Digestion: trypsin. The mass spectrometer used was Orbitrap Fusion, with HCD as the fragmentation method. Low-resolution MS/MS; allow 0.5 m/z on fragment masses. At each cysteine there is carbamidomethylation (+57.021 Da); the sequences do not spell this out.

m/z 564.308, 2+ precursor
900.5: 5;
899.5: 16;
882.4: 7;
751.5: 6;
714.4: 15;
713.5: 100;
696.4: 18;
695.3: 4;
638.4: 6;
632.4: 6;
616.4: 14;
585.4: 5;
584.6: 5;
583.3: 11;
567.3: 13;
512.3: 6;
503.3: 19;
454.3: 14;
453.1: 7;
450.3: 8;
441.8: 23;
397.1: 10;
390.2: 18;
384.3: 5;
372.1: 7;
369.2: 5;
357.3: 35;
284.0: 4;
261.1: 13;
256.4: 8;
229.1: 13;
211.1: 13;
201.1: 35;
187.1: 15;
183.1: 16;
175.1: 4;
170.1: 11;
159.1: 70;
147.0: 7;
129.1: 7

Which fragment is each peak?
y1 +K (147.0), y3 +GG (261.1), y4 +E (390.2), y5 +I (503.3), y6 +L (616.4), y7 +P (713.5), y7++ (357.3), y8 +W (899.5), y8++ (450.3), b2 +EV (229.1), b4 +WP (512.3), y1-H2O (129.1), y2-NH3 (187.1), y4-H2O (372.1), y7-H2O (695.3), y7-NH3 (696.4), y8-NH3 (882.4), b2-H2O (211.1), b3-H2O (397.1), a2 (201.1), W immonium (159.1), y7 isotope (714.4), y8 isotope (900.5)

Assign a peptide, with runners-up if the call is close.
EVWPLIEGGK
P(correct): 0.99
Alternatives: nothing close

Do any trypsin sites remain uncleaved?
None.

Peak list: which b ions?
b2 and b4.